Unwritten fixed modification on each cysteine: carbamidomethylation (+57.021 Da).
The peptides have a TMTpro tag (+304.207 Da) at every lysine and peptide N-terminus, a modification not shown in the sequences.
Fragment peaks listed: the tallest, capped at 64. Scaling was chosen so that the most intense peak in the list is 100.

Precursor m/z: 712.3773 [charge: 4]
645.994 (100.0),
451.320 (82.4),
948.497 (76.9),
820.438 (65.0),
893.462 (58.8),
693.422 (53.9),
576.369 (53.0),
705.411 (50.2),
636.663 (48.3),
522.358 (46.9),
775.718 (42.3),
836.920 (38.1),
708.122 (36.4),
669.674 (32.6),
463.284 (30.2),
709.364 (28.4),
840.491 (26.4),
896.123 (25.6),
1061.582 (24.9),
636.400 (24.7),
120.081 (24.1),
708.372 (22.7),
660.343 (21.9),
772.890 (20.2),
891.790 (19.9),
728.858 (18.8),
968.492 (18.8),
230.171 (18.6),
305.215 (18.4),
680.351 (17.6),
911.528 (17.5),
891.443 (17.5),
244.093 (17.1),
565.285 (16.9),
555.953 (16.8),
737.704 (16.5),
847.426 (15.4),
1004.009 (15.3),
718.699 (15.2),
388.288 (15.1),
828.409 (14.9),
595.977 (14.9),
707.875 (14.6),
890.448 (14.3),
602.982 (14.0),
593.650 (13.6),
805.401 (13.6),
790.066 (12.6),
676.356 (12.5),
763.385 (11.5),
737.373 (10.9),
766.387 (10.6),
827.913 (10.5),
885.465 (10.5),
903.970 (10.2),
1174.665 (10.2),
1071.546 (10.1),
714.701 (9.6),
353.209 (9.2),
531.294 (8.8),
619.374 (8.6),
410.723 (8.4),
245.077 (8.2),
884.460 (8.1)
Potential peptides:
1) GTLEDQIIQANPALEAFGNAK with a calcium ion in place of two protons (+37.947 Da) (unlocalised), probable
Labelled peaks:
120.081  imm(F)
244.093  int(DQ)
245.077  int(ED)
305.215  tag ion
451.320  y1
463.284  b2
522.358  y2
576.369  b3
619.374  y3-NH3
636.400  y3
680.351  y10 2+
693.422  y4
705.411  b4
707.875  prec-H2O 4+
708.122  prec-NH3 4+
708.372  prec-NH3 4+ M+1
728.858  y11-NH3 2+
737.373  y11 2+
772.890  y12 2+
820.438  b5
827.913  y13-H2O 2+
828.409  y13-NH3 2+
836.920  y13 2+
840.491  y5
884.460  y14-H2O 2+
893.462  y14 2+
911.528  y6
948.497  b6
1061.582  b7
1071.546  y17 2+
1174.665  b8

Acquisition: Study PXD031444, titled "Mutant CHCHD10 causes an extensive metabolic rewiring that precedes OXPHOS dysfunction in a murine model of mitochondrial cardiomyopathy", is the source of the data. The sample was prepared from Mus musculus. Recorded for this sample: material: heart. The digestion used trypsin. The peptide ions were fragmented by HCD; the mass spectrometer was Orbitrap Fusion Lumos.